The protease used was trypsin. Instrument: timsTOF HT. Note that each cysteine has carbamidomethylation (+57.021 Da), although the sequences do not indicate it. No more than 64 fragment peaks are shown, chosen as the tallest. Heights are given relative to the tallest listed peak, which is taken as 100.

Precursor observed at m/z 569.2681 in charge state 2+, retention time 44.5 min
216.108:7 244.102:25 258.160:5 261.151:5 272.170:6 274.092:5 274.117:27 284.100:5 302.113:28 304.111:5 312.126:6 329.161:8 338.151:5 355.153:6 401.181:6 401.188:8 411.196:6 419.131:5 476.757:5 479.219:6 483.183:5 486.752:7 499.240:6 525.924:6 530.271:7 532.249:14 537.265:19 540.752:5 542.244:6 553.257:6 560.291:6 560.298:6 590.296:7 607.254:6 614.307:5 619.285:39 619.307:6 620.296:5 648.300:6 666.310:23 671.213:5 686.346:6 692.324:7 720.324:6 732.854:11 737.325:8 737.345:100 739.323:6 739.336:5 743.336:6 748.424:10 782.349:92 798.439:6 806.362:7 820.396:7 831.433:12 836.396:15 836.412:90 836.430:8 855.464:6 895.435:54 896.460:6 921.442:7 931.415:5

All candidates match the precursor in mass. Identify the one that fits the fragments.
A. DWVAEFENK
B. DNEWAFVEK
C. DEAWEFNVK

A, which is DWVAEFENK. Matches among the b and y ions: 6 for A, 0 for B and 0 for C.

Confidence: near certain
Assigned peaks: 537.265 y4 | 666.310 y5 | 737.345 y6 | 836.412 y7 | 302.113 b2 | 401.181 b3 | 648.300 y5-18 | 720.324 y6-17 | 284.100 b2-18 | 274.117 a2